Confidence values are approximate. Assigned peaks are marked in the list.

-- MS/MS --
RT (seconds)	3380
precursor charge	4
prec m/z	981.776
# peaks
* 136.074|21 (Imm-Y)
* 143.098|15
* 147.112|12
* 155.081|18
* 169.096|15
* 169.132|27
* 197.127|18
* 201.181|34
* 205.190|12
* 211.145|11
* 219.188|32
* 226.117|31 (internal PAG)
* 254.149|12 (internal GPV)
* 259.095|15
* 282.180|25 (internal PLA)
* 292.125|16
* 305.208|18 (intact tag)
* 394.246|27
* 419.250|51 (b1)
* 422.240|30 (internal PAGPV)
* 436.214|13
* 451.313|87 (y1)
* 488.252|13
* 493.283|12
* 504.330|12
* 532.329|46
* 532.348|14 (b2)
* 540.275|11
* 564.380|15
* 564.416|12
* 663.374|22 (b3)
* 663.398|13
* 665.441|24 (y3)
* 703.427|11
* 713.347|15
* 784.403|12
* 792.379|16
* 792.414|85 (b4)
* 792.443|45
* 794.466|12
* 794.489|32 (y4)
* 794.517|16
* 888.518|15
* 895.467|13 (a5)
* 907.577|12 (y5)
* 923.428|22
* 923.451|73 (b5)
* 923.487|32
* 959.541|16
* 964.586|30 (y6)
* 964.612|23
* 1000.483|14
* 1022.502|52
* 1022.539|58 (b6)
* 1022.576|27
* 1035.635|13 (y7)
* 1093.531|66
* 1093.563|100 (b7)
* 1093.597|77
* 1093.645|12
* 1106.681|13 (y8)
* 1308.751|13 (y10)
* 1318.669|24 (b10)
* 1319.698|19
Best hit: (+304.21)-NIMEMVAPAGPVYQAGTLSGNPLAMAAGIETLK(+304.21) (confidence 99%)
Theoretical neutral mass: 3923.0820 Da; Share of listed intensity explained: 47%; Cleavages seen: 16 of 32; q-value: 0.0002; Order not fixed by the main ion series: P8-G10, P11-L23, A24-M25, T31-L32

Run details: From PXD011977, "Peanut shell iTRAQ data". Source organism: Arachis hypogaea. Experimental condition: run type: fraction series; material: shell; extract: high-pH reversed-phase peptide fraction; itraq channels: mixed treatment conditions. Digestion of the proteins employed trypsin. The instrument in this experiment was TripleTOF 5600.